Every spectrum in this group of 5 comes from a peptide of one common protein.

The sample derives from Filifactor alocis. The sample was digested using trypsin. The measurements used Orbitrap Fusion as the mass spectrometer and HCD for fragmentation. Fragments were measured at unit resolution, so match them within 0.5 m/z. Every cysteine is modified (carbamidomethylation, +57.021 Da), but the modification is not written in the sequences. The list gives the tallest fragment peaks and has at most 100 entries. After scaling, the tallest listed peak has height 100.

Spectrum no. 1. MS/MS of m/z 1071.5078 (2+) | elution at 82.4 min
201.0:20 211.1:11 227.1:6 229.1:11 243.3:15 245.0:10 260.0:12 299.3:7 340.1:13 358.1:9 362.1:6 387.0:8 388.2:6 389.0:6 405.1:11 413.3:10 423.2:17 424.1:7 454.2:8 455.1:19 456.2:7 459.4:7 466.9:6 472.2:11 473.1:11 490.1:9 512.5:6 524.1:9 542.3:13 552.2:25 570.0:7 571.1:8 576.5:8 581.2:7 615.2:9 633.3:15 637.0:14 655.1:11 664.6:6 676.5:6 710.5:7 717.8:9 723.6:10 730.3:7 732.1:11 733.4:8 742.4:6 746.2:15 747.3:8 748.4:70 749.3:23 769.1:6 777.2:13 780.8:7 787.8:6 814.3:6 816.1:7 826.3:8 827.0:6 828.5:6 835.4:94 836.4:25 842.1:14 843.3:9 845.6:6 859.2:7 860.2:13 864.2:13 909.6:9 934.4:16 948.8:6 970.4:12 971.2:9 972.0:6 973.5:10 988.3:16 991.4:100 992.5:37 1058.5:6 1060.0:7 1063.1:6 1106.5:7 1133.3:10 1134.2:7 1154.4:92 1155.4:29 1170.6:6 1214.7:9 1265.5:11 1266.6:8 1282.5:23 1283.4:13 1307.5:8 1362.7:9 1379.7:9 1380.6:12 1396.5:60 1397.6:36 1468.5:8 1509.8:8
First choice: EVEDCINQYGVSPVEYLK - confident
Assigned peaks:
201.0 → a2
211.1 → b2-H2O
229.1 → b2
260.0 → y2
340.1 → b3-H2O
358.1 → b3
405.1 → y3-H2O
423.2 → y3
424.1 → y3 13C
455.1 → b4-H2O
456.2 → b4-H2O 13C
473.1 → b4
552.2 → y4
615.2 → b5-H2O
633.3 → y5-H2O or b5
730.3 → y6-H2O
746.2 → b6
747.3 → b6 13C
748.4 → y6
749.3 → y6 13C
826.3 → y14-H2O++
835.4 → y7
836.4 → y7 13C
842.1 → b7-H2O
860.2 → b7
934.4 → y8
970.4 → b8-H2O
988.3 → b8
991.4 → y9
992.5 → y9 13C
1133.3 → b9-H2O
1134.2 → b9-H2O 13C
1154.4 → y10
1155.4 → y10 13C
1282.5 → y11
1283.4 → y11 13C
1307.5 → b11
1396.5 → y12
1397.6 → y12 13C
1509.8 → y13

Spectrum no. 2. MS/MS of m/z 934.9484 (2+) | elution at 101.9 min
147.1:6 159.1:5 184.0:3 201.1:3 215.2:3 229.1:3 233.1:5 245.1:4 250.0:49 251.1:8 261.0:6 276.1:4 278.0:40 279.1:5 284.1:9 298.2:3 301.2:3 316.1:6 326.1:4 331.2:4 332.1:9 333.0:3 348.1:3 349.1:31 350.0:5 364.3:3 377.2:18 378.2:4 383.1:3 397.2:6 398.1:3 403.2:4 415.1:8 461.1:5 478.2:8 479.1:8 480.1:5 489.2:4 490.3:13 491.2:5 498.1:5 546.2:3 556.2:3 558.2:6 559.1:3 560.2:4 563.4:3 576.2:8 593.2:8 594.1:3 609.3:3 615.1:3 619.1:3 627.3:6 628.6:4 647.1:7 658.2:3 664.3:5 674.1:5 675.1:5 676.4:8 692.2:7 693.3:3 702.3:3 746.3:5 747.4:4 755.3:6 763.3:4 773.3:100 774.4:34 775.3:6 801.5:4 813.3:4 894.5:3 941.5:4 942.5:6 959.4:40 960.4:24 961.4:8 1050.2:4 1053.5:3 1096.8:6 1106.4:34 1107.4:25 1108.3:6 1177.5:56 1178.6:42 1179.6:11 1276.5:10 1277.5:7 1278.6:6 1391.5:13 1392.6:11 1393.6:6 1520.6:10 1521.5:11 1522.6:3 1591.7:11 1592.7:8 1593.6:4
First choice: NYAEDVAFWPWLTEK - confident
Assigned peaks:
147.1 → y1
159.1 → imm W
250.0 → a2
261.0 → b2-NH3
276.1 → y2
278.0 → b2
331.2 → b3-H2O
332.1 → b3-NH3
349.1 → b3
377.2 → y3
378.2 → y3 13C
461.1 → b4-NH3
478.2 → b4
490.3 → y4
491.2 → y4 13C
576.2 → b5-NH3
593.2 → b5
594.1 → b5 13C
658.2 → y5-H2O
664.3 → a6
674.1 → b6-H2O
676.4 → y5
692.2 → b6
693.3 → b6 13C
746.3 → b7-NH3
755.3 → y6-H2O
763.3 → b7
773.3 → y6
774.4 → y6 13C
941.5 → y7-H2O
942.5 → y7-NH3
959.4 → y7
960.4 → y7 13C
1106.4 → y8
1107.4 → y8 13C
1177.5 → y9
1178.6 → y9 13C
1276.5 → y10
1277.5 → y10 13C
1391.5 → y11
1392.6 → y11 13C
1520.6 → y12
1521.5 → y12 13C
1591.7 → y13
1592.7 → y13 13C
1593.6 → b13

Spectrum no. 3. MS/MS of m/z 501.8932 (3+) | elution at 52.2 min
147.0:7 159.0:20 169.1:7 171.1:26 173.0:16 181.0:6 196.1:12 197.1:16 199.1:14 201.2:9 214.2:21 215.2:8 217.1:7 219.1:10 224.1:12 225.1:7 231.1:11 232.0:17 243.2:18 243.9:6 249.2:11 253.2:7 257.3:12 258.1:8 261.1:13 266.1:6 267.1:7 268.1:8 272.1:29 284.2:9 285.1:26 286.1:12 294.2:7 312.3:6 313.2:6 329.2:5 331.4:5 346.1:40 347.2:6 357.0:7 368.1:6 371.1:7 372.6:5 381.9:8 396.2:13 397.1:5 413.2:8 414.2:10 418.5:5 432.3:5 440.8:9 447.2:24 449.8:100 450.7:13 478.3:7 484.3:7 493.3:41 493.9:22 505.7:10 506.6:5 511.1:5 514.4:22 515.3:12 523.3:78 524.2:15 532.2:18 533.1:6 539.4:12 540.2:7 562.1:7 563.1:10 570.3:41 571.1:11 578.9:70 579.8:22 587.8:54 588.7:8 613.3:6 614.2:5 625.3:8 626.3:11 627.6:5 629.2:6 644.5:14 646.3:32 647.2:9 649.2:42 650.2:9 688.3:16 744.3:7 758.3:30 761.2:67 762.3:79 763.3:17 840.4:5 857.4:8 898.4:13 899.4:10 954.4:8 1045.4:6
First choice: ESLEFHDNWNGR - confident
Assigned peaks:
159.0 → imm W
217.1 → b2
232.0 → y2
346.1 → y3
449.8 → y7++
523.3 → y8++
532.2 → y4
533.1 → y4 13C
587.8 → y9++
629.2 → y5-NH3
644.5 → y10++
646.3 → y5
647.2 → y5 13C
688.3 → y11++
744.3 → y6-NH3
761.2 → y6
898.4 → y7
954.4 → b8-H2O
1045.4 → y8

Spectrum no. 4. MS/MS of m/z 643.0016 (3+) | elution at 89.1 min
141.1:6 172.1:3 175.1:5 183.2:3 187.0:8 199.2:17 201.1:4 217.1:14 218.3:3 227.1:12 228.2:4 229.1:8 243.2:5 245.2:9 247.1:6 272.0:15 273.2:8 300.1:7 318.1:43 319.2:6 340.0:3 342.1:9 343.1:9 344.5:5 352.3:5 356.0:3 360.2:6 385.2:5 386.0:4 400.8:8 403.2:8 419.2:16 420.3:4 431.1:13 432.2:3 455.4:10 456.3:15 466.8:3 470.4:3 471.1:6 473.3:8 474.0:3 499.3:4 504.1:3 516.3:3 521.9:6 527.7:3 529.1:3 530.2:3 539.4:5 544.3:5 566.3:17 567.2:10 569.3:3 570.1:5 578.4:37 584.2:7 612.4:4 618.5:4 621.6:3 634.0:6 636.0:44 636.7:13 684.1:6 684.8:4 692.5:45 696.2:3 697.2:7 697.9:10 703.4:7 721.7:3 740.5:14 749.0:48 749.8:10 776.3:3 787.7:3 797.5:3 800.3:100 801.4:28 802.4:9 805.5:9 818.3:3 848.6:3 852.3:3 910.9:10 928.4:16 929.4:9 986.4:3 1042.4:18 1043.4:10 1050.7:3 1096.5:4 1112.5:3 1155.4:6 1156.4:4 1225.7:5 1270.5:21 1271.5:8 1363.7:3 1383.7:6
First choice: ADMILIDLNQPHFFPR - confident
Assigned peaks:
175.1 → y1
187.0 → b2
272.0 → y2
300.1 → b3-H2O
318.1 → b3
400.8 → y6++
419.2 → y3
420.3 → y3 13C
431.1 → b4
432.2 → b4 13C
521.9 → y8++
544.3 → b5
566.3 → y4
578.4 → y9++
636.0 → y10++
692.5 → y11++
703.4 → y5
749.0 → y12++
800.3 → y6
801.4 → y6 13C
805.5 → y13++
928.4 → y7
929.4 → y7 13C
1042.4 → y8
1043.4 → y8 13C
1270.5 → y10
1271.5 → y10 13C
1383.7 → y11

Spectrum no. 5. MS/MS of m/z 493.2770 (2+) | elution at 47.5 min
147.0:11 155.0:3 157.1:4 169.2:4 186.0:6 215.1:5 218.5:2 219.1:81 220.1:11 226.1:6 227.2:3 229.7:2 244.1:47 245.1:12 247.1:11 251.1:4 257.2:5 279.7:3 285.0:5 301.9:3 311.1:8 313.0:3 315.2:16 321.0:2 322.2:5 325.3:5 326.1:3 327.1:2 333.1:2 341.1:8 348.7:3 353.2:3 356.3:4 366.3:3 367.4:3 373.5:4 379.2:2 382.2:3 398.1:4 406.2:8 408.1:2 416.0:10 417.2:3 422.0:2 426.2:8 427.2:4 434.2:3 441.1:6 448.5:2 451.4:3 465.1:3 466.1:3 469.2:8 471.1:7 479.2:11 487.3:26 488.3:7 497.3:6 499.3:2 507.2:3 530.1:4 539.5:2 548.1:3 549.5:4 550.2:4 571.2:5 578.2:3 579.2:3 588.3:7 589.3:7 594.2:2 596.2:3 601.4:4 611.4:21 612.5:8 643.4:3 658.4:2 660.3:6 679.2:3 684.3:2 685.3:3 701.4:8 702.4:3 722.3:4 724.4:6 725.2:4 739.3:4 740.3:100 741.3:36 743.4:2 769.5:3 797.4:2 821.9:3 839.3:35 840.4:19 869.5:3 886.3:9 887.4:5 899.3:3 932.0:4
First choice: VGQITPGWK - confident
Assigned peaks:
147.0 → y1
157.1 → b2
244.1 → y4++
285.0 → b3
315.2 → y2-H2O
333.1 → y2
398.1 → b4
406.2 → y7-H2O++
487.3 → y4
488.3 → y4 13C
499.3 → b5
588.3 → y5
596.2 → b6
701.4 → y6
702.4 → y6 13C
839.3 → b8
840.4 → b8 13C
886.3 → y8
887.4 → y8 13C

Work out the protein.
5-methylthioadenosine/S-adenosylhomocysteine deaminase (mtaD, D6GSF6).

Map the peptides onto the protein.
NYAEDVAFWPWLTEK (73-87), ESLEFHDNWNGR (158-169), EVEDCINQYGVSPVEYLK (215-232), VGQITPGWK (349-357), ADMILIDLNQPHFFPR (358-373).

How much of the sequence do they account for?
70 out of 428 residues (16%).